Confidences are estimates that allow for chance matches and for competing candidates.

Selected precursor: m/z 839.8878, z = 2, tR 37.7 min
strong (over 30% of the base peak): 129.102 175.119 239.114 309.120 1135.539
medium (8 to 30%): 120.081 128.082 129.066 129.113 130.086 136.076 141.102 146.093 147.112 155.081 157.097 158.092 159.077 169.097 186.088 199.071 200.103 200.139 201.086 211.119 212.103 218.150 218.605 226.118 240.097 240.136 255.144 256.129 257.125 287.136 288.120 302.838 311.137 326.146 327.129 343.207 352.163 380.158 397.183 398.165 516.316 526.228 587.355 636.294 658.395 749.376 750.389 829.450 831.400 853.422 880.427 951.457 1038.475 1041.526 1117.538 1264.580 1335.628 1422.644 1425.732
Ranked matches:
1) QQSAEPSAMITSSADR (prob. 0.99)
Chemical formula: C66H111N21O28S | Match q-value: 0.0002 | Measured neutral mass: 1677.761 Da | Order taken from the database: T11-D15
Peak annotations: 129.113 is imm(R); 158.092 is y1-17; 159.077 is internal SA; 175.119 is y1; 201.086 is internal AE; 239.114 is b2-18; 240.097 is b2-17; 256.129 is internal PSA; 257.125 is b2; 287.136 is internal QSA; 288.120 is internal SAE; 326.146 is b3-18; 327.129 is b3-17; 397.183 is b4-18; 398.165 is b4-17; 526.228 is b5-18; 636.294 is y6; 749.376 is y7; 880.427 is y8; 951.457 is y9; 1038.475 is y10; 1117.538 is y11-18; 1135.539 is y11; 1264.580 is y12; 1335.628 is y13; 1422.644 is y14

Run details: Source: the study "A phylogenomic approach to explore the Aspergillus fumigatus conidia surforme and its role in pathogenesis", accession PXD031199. Protease used: trypsin. The instrument used was Q Exactive HF.